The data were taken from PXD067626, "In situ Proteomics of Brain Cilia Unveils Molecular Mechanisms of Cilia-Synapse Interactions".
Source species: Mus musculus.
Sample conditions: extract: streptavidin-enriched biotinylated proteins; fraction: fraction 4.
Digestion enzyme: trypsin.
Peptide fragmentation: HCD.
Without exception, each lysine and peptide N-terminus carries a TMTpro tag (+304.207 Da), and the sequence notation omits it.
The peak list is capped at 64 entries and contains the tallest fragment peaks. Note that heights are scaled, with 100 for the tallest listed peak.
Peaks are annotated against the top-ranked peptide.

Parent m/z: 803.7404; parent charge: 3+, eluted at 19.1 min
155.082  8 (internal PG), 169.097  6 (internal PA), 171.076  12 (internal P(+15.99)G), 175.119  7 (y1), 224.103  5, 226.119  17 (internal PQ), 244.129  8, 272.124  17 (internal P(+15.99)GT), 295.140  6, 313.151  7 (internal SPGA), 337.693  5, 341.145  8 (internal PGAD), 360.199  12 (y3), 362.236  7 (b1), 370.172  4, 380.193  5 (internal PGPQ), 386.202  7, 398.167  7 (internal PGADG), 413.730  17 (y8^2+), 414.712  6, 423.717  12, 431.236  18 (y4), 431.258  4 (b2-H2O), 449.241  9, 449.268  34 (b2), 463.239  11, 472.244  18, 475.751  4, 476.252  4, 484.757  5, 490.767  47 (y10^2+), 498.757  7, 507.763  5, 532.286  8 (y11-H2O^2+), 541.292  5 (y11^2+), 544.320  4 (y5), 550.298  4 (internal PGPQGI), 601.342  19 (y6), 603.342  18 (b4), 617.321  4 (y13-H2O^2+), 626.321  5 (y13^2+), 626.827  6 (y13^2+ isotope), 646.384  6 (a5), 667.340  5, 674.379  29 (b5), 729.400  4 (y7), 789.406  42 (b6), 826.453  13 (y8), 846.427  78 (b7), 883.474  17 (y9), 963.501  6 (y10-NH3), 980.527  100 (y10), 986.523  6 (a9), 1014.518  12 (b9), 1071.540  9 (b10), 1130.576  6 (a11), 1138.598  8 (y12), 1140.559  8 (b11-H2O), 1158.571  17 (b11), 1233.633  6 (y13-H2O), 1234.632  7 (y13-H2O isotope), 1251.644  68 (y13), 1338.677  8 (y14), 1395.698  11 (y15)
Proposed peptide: GSPGADGPAGSP(+15.99)GTPGPQGIAGQR (prob. 90%)
PTMs: oxidation on P12
Monoisotopic mass: 2408.2005 Da
Mass error: -0.5 ppm
Explained intensity: 86%
Bond coverage: 20 of 23
From protein: Collagen alpha-1(I) chain (Col1a1, P11087)
Location: 924-947
Protein's organism: Mus musculus
Residues whose order the peaks leave open: P3-G4, P8-A9, G22-Q23